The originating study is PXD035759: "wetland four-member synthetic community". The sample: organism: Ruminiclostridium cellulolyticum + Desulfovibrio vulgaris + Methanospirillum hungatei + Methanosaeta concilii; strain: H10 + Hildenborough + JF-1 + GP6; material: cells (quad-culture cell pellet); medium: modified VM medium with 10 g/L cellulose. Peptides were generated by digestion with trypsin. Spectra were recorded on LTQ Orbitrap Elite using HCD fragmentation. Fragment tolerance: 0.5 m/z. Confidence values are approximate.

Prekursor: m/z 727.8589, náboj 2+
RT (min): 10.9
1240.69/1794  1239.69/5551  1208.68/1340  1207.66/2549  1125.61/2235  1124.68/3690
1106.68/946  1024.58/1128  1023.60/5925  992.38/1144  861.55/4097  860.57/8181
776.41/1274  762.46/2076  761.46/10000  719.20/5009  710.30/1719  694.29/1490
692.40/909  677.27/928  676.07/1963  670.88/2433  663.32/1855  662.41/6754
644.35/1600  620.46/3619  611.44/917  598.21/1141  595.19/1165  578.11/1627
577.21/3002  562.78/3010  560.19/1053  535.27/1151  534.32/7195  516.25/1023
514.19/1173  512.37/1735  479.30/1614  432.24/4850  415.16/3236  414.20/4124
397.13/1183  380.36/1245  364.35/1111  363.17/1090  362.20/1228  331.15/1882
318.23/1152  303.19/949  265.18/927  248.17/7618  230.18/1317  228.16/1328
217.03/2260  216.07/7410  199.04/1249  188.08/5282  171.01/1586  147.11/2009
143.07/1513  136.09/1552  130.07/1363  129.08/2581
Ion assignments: 147.11 (y1 +K), 248.17 (y2 +T), 534.32 (y5 +GND), 662.41 (y6 +K), 761.46 (y7 +V), 860.57 (y8 +V), 1023.60 (y9 +Y), 512.37 (y9^2), 1124.68 (y10 +T), 562.78 (y10^2), 1239.69 (y11 +D), 620.46 (y11^2), 670.88 (y12^2 +T), 216.07 (b2 +NT), 331.15 (b3 +D), 432.24 (b4 +T), 595.19 (b5 +Y), 694.29 (b6 +V), 1207.66 (b11), 129.08 (y1-18), 230.18 (y2-18), 644.35 (y6-18), 1106.68 (y10-18), 199.04 (b2-17), 414.20 (b4-18), 577.21 (b5-18), 776.41 (b7-17), 188.08 (a2), 303.19 (a3), 719.20 (precursor-18^2), 136.09 (Y immonium), 535.27 (y5 M+1), 663.32 (y6 M+1), 762.46 (y7 M+1), 861.55 (y8 M+1), 1024.58 (y9 M+1), 1125.61 (y10 M+1), 1208.68 (b11 M+1), 1240.69 (y11 M+1)
Candidate: NTDTYVVKGNDTK
Certainty: confident
Monoisotopic mass: 1453.7049 Da | Explained intensity: 79% | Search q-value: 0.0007 | Protein's organism: Ruminiclostridium cellulolyticum | Neutral mass: 1453.703 Da | Stretches of unproven order: G9-D11